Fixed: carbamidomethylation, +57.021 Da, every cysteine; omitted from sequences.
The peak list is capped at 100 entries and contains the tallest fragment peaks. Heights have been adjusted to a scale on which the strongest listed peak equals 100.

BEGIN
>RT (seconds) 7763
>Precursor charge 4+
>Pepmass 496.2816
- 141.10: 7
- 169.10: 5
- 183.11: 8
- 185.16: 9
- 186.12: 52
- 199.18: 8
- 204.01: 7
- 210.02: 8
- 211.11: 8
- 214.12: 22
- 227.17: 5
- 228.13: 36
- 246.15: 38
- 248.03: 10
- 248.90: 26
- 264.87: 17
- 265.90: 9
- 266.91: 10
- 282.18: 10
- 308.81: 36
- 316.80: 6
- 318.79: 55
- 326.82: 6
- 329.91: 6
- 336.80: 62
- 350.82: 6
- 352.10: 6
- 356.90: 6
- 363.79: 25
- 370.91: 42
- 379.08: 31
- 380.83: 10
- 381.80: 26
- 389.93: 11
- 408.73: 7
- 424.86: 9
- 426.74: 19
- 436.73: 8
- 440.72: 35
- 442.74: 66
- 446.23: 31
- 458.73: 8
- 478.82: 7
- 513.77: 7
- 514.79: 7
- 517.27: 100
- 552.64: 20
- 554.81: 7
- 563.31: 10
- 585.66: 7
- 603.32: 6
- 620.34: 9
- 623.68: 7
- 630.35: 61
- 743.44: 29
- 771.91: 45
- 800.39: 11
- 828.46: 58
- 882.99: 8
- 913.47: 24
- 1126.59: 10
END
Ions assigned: 246.15 (y2); 446.23 (y4); 517.27 (y5); 630.35 (y6); 743.44 (y7); 771.91 (y13^2); 828.46 (y14^2); 552.64 (y14^3); 585.66 (y15^3); 623.68 (y16^3); 228.13 (b2); 620.34 (b10^2); 211.11 (b2-NH3)
Ranked matches:
1) INVIQEREEKLIAAEAR 99%
Theoretical neutral mass: 1981.0956 Da; Mass error: +0.8 ppm; Explained intensity: 36%; Bond coverage: 9 of 16; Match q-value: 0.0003; Taxon: Trypanosoma cruzi; Precursor neutral mass: 1981.097 Da; Residues the ladder does not order: Q5-K10, A14-E15, A16-R17

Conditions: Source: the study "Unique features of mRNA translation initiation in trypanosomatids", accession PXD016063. Species in the dataset: Leishmania tarentolae and Trypanosoma cruzi strain CL Brener. The study determines the cryo-EM structure of the 43S pre-initiation complex from Trypanosoma cruzi and compares features with mammals. Mass spectrometry identified the protein composition of purified initiation complexes, including a kinetoplastid-specific DDX60-like helicase. Digestion enzyme: trypsin. Mass spectrometer: Q Exactive.